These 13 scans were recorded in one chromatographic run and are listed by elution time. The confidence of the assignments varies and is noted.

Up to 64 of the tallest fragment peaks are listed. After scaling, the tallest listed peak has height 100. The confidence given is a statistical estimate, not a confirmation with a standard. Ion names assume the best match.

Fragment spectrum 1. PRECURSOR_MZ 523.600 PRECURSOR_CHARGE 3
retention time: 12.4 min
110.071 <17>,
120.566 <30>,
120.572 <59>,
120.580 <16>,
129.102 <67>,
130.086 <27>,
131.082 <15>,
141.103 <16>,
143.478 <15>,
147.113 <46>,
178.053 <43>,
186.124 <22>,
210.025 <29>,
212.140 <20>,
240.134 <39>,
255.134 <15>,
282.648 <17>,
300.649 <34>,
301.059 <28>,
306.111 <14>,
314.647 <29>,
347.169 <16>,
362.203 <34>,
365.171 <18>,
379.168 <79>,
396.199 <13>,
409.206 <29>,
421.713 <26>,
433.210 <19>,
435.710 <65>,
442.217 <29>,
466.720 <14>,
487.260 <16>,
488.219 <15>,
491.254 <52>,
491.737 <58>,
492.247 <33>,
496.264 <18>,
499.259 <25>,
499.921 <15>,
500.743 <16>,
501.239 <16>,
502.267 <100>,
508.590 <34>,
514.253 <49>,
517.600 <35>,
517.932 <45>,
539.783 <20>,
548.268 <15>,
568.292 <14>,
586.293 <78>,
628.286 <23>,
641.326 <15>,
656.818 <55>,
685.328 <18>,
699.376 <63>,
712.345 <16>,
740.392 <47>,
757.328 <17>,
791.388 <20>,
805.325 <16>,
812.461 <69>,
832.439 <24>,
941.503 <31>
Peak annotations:
| m/z | ion |
|---|---|
| 110.071 | imm H |
| 120.572 | b2-NH3 2+ |
| 129.102 | y1-H2O |
| 130.086 | y1-NH3 |
| 147.113 | y1 |
| 240.134 | b2-NH3 |
| 314.647 | b5 2+ |
| 362.203 | y4 |
| 379.168 | b6 2+ |
| 409.206 | y11 3+ |
| 435.710 | b7 2+ |
| 492.247 | b8 2+ |
| 499.259 | y5 |
| 502.267 | parent-CH4SO 3+ |
| 517.600 | parent-H2O 3+ |
| 517.932 | parent-H2O 3+ iso1 |
| 539.783 | y10 2+ |
| 586.293 | y6 |
| 628.286 | b5 |
| 656.818 | y12 2+ |
| 699.376 | y7 |
| 757.328 | b6 |
| 812.461 | y8 |
| 941.503 | y9 |
Hits:
  (+57.02)-AKSM(+15.99)HELISHGGTK | speculative
  AK(+57.02)SM(+15.99)HELISHGGTK | speculative
Precursor neutral mass: 1567.778 Da

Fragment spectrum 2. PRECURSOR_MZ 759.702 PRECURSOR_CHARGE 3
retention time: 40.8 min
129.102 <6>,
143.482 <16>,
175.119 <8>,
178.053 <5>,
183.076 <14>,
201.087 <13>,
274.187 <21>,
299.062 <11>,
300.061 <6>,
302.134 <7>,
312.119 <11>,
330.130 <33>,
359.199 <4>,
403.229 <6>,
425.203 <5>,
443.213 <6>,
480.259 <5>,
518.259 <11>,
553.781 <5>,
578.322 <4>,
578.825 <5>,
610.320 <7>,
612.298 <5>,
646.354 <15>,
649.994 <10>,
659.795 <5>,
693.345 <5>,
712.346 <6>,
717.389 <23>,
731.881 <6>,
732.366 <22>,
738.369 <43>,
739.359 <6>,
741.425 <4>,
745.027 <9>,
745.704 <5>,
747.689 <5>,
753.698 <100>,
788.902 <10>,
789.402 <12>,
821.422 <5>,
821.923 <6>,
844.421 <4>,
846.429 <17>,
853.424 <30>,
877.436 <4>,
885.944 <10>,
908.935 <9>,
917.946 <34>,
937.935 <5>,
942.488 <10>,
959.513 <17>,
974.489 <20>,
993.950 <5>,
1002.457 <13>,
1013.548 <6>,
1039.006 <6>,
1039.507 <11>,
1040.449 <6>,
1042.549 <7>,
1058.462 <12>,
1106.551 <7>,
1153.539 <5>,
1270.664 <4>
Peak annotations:
| m/z | ion |
|---|---|
| 175.119 | y1 |
| 183.076 | b2-H2O |
| 201.087 | b2 |
| 274.187 | y2 |
| 302.134 | a3 |
| 312.119 | b3-H2O |
| 330.130 | b3 |
| 359.199 | y6 2+ |
| 403.229 | y3 |
| 425.203 | b4-H2O |
| 443.213 | b4 |
| 480.259 | y8 2+ |
| 518.259 | y4 |
| 553.781 | y9 2+ |
| 578.322 | y10-CH4SO 2+ |
| 578.825 | y10-CH4SO 2+ iso1 |
| 610.320 | y10 2+ |
| 646.354 | y5 |
| 649.994 | y16 3+ |
| 659.795 | b11 2+ |
| 717.389 | y6 |
| 731.881 | y12 2+ |
| 738.369 | parent-CH4SO 3+ |
| 753.698 | parent-H2O 3+ |
| 788.902 | y13 2+ |
| 789.402 | y13 2+ iso1 |
| 821.422 | y14-CH4SO 2+ |
| 821.923 | y14-CH4SO 2+ iso1 |
| 844.421 | y14-H2O 2+ |
| 846.429 | y7 |
| 853.424 | y14 2+ |
| 885.944 | y15-CH4SO 2+ |
| 908.935 | y15-H2O 2+ |
| 917.946 | y15 2+ |
| 937.935 | b16 2+ |
| 942.488 | y8-NH3 |
| 959.513 | y8 |
| 974.489 | y16 2+ |
| 993.950 | b17-NH3 2+ |
| 1002.457 | b17 2+ |
| 1039.006 | y17 2+ |
| 1039.507 | y17 2+ iso1 |
| 1040.449 | b9-H2O |
| 1042.549 | y9-CH4SO |
| 1058.462 | b9 |
| 1106.551 | y9 |
| 1153.539 | b10-H2O |
| 1270.664 | y11-CH4SO |
Hits:
  (+42.01)-TGELEENKDIM(+15.99)LEAKDEVR | fair
Precursor neutral mass: 2276.084 Da

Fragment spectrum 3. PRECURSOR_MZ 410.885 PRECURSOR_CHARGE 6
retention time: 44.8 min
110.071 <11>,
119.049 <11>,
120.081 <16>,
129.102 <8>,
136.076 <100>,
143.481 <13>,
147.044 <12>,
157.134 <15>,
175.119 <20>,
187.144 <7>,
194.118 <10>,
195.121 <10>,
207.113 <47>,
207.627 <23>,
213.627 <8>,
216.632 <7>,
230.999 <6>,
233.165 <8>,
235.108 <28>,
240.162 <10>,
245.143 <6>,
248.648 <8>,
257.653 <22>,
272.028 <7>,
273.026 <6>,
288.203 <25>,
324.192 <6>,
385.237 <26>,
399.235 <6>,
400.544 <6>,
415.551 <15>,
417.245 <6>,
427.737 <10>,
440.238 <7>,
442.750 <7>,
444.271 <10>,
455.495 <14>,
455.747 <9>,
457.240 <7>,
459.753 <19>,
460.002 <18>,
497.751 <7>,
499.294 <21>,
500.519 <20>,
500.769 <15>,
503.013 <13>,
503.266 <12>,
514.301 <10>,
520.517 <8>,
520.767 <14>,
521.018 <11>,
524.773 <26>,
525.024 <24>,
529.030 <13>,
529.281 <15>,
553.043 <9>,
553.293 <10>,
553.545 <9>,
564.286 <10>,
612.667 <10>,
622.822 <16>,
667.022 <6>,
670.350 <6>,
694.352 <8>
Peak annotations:
| m/z | ion |
|---|---|
| 110.071 | imm H |
| 120.081 | imm F |
| 136.076 | imm Y |
| 175.119 | y1 |
| 207.113 | a2 |
| 207.627 | y3-H2O 2+ |
| 216.632 | y3 2+ |
| 235.108 | b2 |
| 415.551 | y9 3+ |
| 440.238 | y6 2+ |
| 497.751 | y7 2+ |
| 612.667 | y14 3+ |
| 622.822 | y9 2+ |
| 667.022 | y15 3+ |
| 694.352 | y5 |
Hits:
  YALNYQRPPLHIDK(+57.02)FDEKR | fair
Precursor neutral mass: 2459.266 Da

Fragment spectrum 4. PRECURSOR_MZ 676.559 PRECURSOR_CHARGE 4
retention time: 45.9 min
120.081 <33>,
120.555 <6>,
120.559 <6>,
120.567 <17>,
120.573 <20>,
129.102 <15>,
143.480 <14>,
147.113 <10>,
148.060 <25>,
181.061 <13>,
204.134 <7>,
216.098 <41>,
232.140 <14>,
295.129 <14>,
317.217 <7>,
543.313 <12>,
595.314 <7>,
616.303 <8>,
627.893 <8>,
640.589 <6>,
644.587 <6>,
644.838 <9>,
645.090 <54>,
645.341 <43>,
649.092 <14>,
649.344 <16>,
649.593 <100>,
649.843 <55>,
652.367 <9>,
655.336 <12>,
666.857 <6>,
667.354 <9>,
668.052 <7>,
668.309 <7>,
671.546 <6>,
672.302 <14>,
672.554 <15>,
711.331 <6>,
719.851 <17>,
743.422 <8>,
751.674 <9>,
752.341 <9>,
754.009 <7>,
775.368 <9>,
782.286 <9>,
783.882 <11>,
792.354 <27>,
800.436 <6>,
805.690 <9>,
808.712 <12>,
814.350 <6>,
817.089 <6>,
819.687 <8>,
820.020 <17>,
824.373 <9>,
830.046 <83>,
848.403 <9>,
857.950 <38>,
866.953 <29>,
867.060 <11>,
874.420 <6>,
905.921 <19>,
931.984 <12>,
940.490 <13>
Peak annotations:
| m/z | ion |
|---|---|
| 129.102 | y1-H2O |
| 147.113 | y1 |
| 204.134 | y2 |
| 216.098 | b2 |
| 317.217 | y3 |
| 543.313 | y5 |
| 655.336 | y11 2+ |
| 672.302 | parent-NH3 4+ |
| 672.554 | parent-NH3 4+ iso1 |
| 719.851 | y12 2+ |
| 754.009 | y19 3+ |
| 775.368 | y13-NH3 2+ |
| 783.882 | y13 2+ |
| 792.354 | y20 3+ |
| 830.046 | y21 3+ |
| 848.403 | y14 2+ |
| 905.921 | y15 2+ |
Hits:
  SQLDENAIDEQESYRNM(+15.99)VPEIGK, carrying a sodium ion in place of a proton (+21.982 Da) at an undetermined site | good
Species: Caenorhabditis elegans
Precursor neutral mass: 2702.207 Da

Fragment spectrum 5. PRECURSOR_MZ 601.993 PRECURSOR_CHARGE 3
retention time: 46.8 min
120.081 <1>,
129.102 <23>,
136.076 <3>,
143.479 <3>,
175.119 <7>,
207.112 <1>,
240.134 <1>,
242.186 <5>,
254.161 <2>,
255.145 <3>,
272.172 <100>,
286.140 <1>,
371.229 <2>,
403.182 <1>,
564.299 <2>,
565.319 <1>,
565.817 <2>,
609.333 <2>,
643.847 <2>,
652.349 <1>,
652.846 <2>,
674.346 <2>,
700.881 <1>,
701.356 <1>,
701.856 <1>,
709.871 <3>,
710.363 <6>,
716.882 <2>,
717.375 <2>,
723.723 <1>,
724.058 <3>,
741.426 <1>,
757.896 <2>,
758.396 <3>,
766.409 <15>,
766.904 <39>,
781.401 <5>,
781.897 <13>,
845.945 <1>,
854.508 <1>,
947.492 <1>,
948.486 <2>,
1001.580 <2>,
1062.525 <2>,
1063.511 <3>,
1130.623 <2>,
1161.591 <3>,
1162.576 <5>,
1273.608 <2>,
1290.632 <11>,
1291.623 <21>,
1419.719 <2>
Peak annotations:
| m/z | ion |
|---|---|
| 120.081 | imm F |
| 175.119 | y1 |
| 242.186 | b2 |
| 254.161 | y2-H2O |
| 255.145 | y2-NH3 |
| 272.172 | y2 |
| 371.229 | b3 |
| 403.182 | SSID internal |
| 564.299 | y14 3+ |
| 565.817 | b9 2+ |
| 609.333 | b10 2+ |
| 643.847 | b11-H2O 2+ |
| 652.846 | b11 2+ |
| 674.346 | y6 |
| 700.881 | b12-NH3 2+ |
| 717.375 | y12 2+ |
| 741.426 | b6 |
| 757.896 | b13-H2O 2+ |
| 758.396 | b13-NH3 2+ |
| 766.904 | b13 2+ |
| 781.897 | y13 2+ |
| 845.945 | y14 2+ |
| 854.508 | b7 |
| 1001.580 | b8 |
| 1130.623 | b9 |
Hits:
  LKEVDRIFQ(+0.98)SSIDPR | firm
Chemical formula: C79H130N22O26
Theoretical neutral mass: 1802.9527 Da
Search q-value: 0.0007
Species: Caenorhabditis elegans
Precursor neutral mass: 1802.957 Da
Residues whose order the peaks leave open: V4-R6, I12-D13

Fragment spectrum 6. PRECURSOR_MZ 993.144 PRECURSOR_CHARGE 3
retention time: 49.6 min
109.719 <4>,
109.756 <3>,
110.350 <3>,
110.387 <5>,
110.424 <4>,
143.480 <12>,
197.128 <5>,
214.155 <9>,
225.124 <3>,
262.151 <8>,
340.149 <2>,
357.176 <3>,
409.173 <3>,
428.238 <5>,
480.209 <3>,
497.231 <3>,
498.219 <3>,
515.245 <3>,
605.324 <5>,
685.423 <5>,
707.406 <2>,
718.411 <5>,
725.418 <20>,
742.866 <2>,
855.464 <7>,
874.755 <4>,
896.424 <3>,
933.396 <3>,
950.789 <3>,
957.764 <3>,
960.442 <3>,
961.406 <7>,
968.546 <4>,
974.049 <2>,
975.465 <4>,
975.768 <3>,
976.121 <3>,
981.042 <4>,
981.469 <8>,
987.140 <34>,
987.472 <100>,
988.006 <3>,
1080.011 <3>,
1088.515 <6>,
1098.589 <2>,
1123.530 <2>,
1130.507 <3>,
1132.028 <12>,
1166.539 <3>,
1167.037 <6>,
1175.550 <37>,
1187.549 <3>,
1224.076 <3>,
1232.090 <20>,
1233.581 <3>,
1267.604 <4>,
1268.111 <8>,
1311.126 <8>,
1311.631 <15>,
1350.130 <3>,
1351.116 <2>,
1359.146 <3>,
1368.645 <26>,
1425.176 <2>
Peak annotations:
| m/z | ion |
|---|---|
| 214.155 | a2 |
| 225.124 | b2-NH3 |
| 262.151 | y2 |
| 340.149 | b3-NH3 |
| 357.176 | b3 |
| 428.238 | y7 2+ |
| 497.231 | b5-H2O |
| 498.219 | b5-NH3 |
| 515.245 | b5 |
| 605.324 | y5 |
| 718.411 | y6 |
| 742.866 | y13 2+ |
| 855.464 | y7 |
| 968.546 | y8 |
| 987.140 | parent-H2O 3+ |
| 987.472 | parent-NH3 3+ |
| 1080.011 | y19-NH3 2+ |
| 1088.515 | y19 2+ |
| 1123.530 | y20-NH3 2+ |
| 1130.507 | b21 2+ |
| 1132.028 | y20 2+ |
| 1166.539 | y21-H2O 2+ |
| 1167.037 | y21-NH3 2+ |
| 1175.550 | y21 2+ |
| 1232.090 | y22 2+ |
| 1267.604 | y23 2+ |
| 1268.111 | y23 2+ iso1 |
| 1311.126 | y24 2+ |
| 1311.631 | y24 2+ iso1 |
| 1350.130 | b25-NH3 2+ |
| 1368.645 | y25 2+ |
| 1425.176 | y26 2+ |
Hits:
  QIDSALSSGTVM(+31.99)RDSNGEEIHLTLESR | fair
Precursor neutral mass: 2976.410 Da

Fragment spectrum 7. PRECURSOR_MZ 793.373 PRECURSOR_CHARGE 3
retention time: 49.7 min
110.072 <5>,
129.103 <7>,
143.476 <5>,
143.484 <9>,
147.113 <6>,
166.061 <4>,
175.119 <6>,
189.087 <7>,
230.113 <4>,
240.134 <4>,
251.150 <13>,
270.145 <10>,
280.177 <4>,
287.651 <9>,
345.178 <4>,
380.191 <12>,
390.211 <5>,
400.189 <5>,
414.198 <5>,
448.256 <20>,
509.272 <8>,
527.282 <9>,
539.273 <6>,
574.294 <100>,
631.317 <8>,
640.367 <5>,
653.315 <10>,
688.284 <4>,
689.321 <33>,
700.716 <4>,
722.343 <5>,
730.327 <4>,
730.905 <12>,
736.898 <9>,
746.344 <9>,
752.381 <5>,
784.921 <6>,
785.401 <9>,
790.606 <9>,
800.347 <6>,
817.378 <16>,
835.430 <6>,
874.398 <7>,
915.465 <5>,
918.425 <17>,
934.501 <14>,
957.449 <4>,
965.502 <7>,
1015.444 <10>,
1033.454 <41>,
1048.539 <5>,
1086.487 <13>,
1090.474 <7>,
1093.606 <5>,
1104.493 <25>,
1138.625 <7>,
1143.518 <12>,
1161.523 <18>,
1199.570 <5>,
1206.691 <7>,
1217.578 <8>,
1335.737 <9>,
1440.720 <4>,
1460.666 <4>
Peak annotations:
| m/z | ion |
|---|---|
| 175.119 | y1 |
| 189.087 | b2 |
| 230.113 | TQ internal |
| 270.145 | b3-H2O |
| 287.651 | y5 2+ |
| 345.178 | b4 |
| 390.211 | y3 |
| 400.189 | y7-H2O 2+ |
| 414.198 | b5-H2O |
| 527.282 | b6-H2O |
| 574.294 | y5 |
| 640.367 | b7-H2O |
| 689.321 | y6 |
| 800.347 | y7-NH3 |
| 817.378 | y7 |
| 918.425 | y8 |
| 957.449 | b10-H2O |
| 1015.444 | y9-H2O |
| 1033.454 | y9 |
| 1086.487 | y10-H2O |
| 1104.493 | y10 |
| 1143.518 | b11-H2O |
| 1161.523 | b11 |
| 1199.570 | y11-H2O |
| 1217.578 | y11 |
| 1460.666 | b14 |
Hits:
  STVGSILDDSE(+57.02)LADTQDPSTNR | tentative
  STVGSILD(+57.02)DSELADTQDPSTNR | speculative
  STVGSILDD(+57.02)SELADTQDPSTNR | speculative
Precursor neutral mass: 2377.097 Da

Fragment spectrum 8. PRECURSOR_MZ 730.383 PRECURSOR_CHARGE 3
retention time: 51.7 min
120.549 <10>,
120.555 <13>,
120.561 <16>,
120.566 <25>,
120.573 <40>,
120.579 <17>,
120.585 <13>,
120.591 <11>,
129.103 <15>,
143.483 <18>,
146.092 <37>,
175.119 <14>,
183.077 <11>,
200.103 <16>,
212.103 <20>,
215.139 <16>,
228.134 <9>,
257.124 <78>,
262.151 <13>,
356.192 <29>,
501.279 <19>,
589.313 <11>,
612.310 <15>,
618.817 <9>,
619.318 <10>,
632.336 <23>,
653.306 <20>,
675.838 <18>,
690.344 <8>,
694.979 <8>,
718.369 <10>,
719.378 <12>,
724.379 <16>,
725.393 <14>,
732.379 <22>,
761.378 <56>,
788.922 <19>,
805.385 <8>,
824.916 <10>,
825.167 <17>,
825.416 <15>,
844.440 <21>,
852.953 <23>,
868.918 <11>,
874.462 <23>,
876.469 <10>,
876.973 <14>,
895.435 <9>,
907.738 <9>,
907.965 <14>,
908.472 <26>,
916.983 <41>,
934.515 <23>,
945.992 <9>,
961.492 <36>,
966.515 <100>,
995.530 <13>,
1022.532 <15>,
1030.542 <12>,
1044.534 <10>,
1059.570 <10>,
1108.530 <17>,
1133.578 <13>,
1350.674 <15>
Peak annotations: nothing assigned
Hits: none found
Precursor neutral mass: 2188.127 Da

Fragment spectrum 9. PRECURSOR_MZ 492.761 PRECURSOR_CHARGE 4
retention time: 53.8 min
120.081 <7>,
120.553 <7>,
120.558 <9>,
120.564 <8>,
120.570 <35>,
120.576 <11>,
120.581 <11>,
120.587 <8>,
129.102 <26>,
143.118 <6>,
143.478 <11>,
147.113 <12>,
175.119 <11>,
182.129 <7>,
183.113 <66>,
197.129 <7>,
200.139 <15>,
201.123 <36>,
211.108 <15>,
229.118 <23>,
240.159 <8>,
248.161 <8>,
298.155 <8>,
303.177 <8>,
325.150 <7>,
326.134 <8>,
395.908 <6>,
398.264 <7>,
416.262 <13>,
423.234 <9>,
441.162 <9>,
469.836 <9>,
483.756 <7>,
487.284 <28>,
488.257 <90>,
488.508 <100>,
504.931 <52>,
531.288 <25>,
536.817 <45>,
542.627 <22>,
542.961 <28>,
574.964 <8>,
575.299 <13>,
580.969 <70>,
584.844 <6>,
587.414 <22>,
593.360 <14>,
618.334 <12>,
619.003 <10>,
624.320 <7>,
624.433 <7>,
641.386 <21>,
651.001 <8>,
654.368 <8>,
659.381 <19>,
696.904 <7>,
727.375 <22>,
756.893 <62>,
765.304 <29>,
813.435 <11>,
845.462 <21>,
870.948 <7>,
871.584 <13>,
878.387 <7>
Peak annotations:
| m/z | ion |
|---|---|
| 175.119 | y1 |
| 200.139 | a2 |
| 201.123 | DL-CO internal |
| 211.108 | b2-NH3 |
| 229.118 | DL internal |
| 303.177 | y2 |
| 325.150 | b3-H2O |
| 326.134 | b3-NH3 |
| 395.908 | y9 3+ |
| 416.262 | y3 |
| 423.234 | y6 2+ |
| 441.162 | DLD(-18.01)D internal |
| 487.284 | y7 2+ |
| 488.257 | parent-H2O 4+ |
| 488.508 | parent-NH3 4+ |
| 504.931 | y12 3+ |
| 531.288 | y4 |
| 536.817 | y8 2+ |
| 542.627 | y13 3+ |
| 542.961 | y13 3+ iso1 |
| 580.969 | y14 3+ |
| 584.844 | y9-NH3 2+ |
| 593.360 | y9 2+ |
| 659.381 | y5 |
| 756.893 | y12 2+ |
| 765.304 | b7-H2O |
| 813.435 | y13 2+ |
| 845.462 | y6 |
| 870.948 | y14 2+ |
| 878.387 | b8-H2O |
Hits:
  QVDLD(-18.01)DDIVKWKDIQR | speculative
  QVDLDD(-18.01)DIVKWKDIQR | speculative
  QVDLDDD(-18.01)IVKWKDIQR | speculative
Species: Caenorhabditis elegans
Precursor neutral mass: 1967.015 Da

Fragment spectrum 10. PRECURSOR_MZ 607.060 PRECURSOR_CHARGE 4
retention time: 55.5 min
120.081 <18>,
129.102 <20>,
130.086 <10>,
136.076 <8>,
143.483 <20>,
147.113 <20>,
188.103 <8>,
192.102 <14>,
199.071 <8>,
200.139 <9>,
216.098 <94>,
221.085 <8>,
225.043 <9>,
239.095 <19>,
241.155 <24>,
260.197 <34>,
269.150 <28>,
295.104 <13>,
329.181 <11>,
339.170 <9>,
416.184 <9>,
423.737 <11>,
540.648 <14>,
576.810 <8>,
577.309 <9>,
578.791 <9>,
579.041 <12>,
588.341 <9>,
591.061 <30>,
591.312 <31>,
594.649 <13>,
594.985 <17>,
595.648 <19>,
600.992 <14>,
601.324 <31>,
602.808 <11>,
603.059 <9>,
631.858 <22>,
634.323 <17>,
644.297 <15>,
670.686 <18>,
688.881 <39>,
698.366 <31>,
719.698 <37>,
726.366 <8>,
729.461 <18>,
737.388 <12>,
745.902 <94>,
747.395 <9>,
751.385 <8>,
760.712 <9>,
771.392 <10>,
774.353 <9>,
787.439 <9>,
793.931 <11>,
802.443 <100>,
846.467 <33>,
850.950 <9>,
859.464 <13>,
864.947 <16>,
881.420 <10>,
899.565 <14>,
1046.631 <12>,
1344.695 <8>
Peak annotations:
| m/z | ion |
|---|---|
| 129.102 | y1-H2O |
| 130.086 | y1-NH3 |
| 147.113 | y1 |
| 200.139 | y2-H2O |
| 241.155 | a2 |
| 269.150 | b2 |
| 416.184 | b3 |
| 576.810 | y10 2+ |
| 577.309 | y10 2+ iso1 |
| 591.061 | parent-CH4SO 4+ |
| 591.312 | parent-CH4SO 4+ iso1 |
| 594.649 | y15 3+ |
| 594.985 | y15 3+ iso1 |
| 602.808 | parent-NH3 4+ |
| 603.059 | parent-NH3 4+ iso1 |
| 634.323 | y11 2+ |
| 644.297 | b5 |
| 670.686 | y17 3+ |
| 698.366 | y12 2+ |
| 719.698 | y18 3+ |
| 745.902 | y13-H2O 2+ |
| 787.439 | y7 |
Hits:
  (+26.02)-IEM(+15.99)LDLC(+57.02)LKDHEVNIRDAAK | speculative
Precursor neutral mass: 2424.211 Da

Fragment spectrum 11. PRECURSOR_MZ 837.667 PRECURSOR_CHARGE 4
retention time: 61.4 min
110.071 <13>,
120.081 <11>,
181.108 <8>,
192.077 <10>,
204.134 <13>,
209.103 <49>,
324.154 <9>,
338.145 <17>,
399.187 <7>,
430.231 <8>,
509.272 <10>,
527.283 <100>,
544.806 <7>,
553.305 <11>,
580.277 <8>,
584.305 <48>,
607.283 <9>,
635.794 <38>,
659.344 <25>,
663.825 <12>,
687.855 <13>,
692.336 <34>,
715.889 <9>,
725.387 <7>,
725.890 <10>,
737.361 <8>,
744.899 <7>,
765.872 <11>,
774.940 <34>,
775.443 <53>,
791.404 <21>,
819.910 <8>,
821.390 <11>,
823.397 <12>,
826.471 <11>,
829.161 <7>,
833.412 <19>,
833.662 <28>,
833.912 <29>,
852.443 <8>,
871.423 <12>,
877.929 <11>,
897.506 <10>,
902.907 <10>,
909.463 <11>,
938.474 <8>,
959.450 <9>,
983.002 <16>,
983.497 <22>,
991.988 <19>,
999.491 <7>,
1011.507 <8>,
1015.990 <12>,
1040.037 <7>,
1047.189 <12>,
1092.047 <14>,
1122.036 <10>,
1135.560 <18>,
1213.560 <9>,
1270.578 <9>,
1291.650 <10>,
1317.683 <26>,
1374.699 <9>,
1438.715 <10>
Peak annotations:
| m/z | ion |
|---|---|
| 110.071 | imm H |
| 120.081 | imm F |
| 181.108 | a2 |
| 204.134 | y2 |
| 209.103 | b2 |
| 324.154 | PPE internal |
| 338.145 | b3 |
| 430.231 | y4 |
| 509.272 | y5-H2O |
| 527.283 | y5 |
| 553.305 | y11 2+ |
| 635.794 | b11 2+ |
| 659.344 | y13 2+ |
| 692.336 | b12 2+ |
| 715.889 | y14 2+ |
| 765.872 | b13 2+ |
| 819.910 | y29 4+ |
| 823.397 | b7 |
| 826.471 | y8 |
| 833.412 | parent-NH3 4+ |
| 833.662 | parent-NH3 4+ iso1 |
| 833.912 | parent-NH3 4+ iso2 |
| 852.443 | y16 2+ |
| 897.506 | y9 |
| 902.907 | b15 2+ |
| 909.463 | y17 2+ |
| 959.450 | b16 2+ |
| 983.002 | y18 2+ |
| 983.497 | y18 2+ iso1 |
| 1015.990 | b17 2+ |
| 1047.189 | y28 3+ |
| 1122.036 | b19 2+ |
| 1270.578 | b11 |
| 1317.683 | y13 |
Hits:
  AHESVNK(+57.02)DFGQIFNC(+57.02)LLPDAHASLVPPEGK | tentative
  AHESVNKD(+57.02)FGQIFNC(+57.02)LLPDAHASLVPPEGK | speculative
Precursor neutral mass: 3346.639 Da

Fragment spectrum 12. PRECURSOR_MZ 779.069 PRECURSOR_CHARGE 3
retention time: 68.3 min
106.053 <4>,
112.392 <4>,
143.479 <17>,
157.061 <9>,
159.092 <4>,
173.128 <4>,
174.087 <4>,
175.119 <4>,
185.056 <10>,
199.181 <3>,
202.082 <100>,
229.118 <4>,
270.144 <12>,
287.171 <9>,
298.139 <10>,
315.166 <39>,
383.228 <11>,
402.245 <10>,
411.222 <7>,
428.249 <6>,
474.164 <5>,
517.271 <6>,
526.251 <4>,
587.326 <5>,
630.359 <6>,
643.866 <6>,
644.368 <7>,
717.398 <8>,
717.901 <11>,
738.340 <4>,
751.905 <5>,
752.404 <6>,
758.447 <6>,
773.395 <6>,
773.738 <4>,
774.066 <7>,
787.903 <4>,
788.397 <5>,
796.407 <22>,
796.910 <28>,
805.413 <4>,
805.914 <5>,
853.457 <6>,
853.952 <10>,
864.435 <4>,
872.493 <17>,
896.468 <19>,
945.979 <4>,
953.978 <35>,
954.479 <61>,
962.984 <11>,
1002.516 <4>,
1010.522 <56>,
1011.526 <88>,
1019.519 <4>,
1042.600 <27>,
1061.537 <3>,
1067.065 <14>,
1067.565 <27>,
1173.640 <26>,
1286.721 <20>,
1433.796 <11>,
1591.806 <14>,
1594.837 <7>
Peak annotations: nothing assigned
Hits: not identified
Precursor neutral mass: 2334.185 Da

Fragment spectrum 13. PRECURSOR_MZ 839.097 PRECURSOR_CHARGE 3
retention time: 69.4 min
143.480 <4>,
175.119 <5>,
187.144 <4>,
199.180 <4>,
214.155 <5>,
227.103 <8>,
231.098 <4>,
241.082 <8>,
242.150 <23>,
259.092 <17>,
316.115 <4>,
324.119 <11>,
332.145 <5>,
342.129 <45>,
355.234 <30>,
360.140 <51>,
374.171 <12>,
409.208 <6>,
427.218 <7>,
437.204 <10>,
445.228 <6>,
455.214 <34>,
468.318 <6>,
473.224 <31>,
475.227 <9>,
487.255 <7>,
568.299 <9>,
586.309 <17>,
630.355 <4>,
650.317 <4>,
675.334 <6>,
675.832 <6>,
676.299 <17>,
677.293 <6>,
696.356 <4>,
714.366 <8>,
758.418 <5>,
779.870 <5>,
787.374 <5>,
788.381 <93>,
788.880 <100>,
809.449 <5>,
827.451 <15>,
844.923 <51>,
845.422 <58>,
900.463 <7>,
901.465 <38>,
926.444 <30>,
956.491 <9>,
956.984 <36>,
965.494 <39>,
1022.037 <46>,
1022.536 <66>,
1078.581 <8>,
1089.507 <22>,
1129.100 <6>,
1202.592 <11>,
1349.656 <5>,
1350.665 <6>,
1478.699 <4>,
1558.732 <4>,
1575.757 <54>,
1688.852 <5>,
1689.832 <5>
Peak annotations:
| m/z | ion |
|---|---|
| 175.119 | y1 |
| 214.155 | IQ-CO internal |
| 227.103 | PE internal |
| 231.098 | a2 |
| 241.082 | b2-H2O |
| 242.150 | IQ internal |
| 259.092 | b2 |
| 332.145 | a3 |
| 342.129 | b3-H2O |
| 355.234 | IIQ internal |
| 360.140 | b3 |
| 374.171 | PEF internal |
| 445.228 | a4 |
| 455.214 | b4-H2O |
| 468.318 | IIQL internal |
| 473.224 | b4 |
| 475.227 | y4 |
| 487.255 | LPEF internal |
| 568.299 | b5-H2O |
| 586.309 | b5 |
| 650.317 | PEFLY internal |
| 675.334 | y11 2+ |
| 675.832 | y11 2+ iso1 |
| 676.299 | y6 |
| 696.356 | b6-H2O |
| 714.366 | b6 |
| 779.870 | y13-NH3 2+ |
| 787.374 | PEFLYH internal |
| 788.381 | y13 2+ |
| 788.880 | y13 2+ iso1 |
| 827.451 | b7 |
| 844.923 | y14 2+ |
| 845.422 | y14 2+ iso1 |
| 901.465 | y15 2+ |
| 926.444 | y8 |
| 956.491 | y16-H2O 2+ |
| 956.984 | y16-NH3 2+ |
| 965.494 | y16 2+ |
| 1022.037 | y17 2+ |
| 1022.536 | y17 2+ iso1 |
| 1078.581 | y18 2+ |
| 1089.507 | y9 |
| 1129.100 | y19 2+ |
| 1202.592 | y10 |
| 1349.656 | y11 |
| 1350.665 | y11 iso1 |
| 1478.699 | y12 |
| 1558.732 | y13-NH3 |
| 1575.757 | y13 |
| 1688.852 | y14 |
Hits:
  (+42.01)-TDTIIQLLPEFLYHLSNGNER | fair
Precursor neutral mass: 2514.269 Da

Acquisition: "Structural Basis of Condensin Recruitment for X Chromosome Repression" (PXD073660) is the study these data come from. Sample: Caenorhabditis elegans. The study asks how the C. elegans dosage compensation condensin IDC is recruited to the X chromosomes and identifies SDC-3 as an adaptor binding the DPY-27 elbow. Purified recombinant condensin IDC subcomplexes and SDC-3 fragments were cross-linked with BS3 and analysed by cross-linking mass spectrometry to support cryo-EM structural modelling. Recombinant proteins cross-linked with 0.5 mM BS3, cross-linked bands excised from SDS-PAGE, in-gel trypsin digest; Vanquish Neo with 50 cm µPAC Neo column, 60 min gradient; Orbitrap Ascend DDA, stepped HCD. Recorded for this sample: treatment: BS3 cross-linking; dose: 0.5 mM BS3; extract: in-gel trypsin digest of cross-linked bands. Proteins were proteolysed with trypsin. Measurements were performed with Orbitrap Ascend as the instrument.